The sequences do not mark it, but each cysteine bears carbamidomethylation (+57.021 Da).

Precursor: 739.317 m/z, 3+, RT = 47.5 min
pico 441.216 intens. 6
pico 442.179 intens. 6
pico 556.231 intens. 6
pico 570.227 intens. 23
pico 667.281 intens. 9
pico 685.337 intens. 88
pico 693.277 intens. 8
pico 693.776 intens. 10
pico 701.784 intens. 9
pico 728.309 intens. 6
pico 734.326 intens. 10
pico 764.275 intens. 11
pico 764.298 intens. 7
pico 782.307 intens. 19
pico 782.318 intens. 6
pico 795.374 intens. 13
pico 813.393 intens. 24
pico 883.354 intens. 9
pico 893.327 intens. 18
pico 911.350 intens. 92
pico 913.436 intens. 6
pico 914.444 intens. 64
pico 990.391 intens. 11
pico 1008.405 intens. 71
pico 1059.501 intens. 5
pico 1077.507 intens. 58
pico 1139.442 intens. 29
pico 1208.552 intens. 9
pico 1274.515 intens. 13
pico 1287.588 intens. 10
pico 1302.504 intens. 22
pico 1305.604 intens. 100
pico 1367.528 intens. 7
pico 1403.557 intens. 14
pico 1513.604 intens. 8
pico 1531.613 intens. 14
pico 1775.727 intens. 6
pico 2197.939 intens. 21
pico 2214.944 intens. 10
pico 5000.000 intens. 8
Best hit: QGHNETDEPM(ox)FTQPFMYK, high
Theoretical neutral mass: 2214.9350 Da; Explained intensity: 71%; Bonds covered: 8 of 17; Neutral mass: 2214.929 Da
Explained peaks: [(1305.604, "y10"), (911.350, "b8"), (685.337, "y5"), (1008.405, "b9"), (914.444, "y7"), (813.393, "y6"), (1302.504, "b11"), (782.307, "b7"), (1403.557, "b12"), (1531.613, "b13"), (1274.515, "a11"), (990.391, "b9-H2O"), (693.776, "b12-NH3++"), (1287.588, "y10-H2O"), (667.281, "b6"), (1208.552, "y9"), (883.354, "a8"), (1513.604, "b13-H2O"), (693.277, "b12-H2O++"), (764.298, "b7-H2O"), (442.179, "internal FMY"), (1775.727, "b15"), (441.216, "y3")]

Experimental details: The specimen is from Adineta vaga. Digest: trypsin. Which instrument? timsTOF Pro.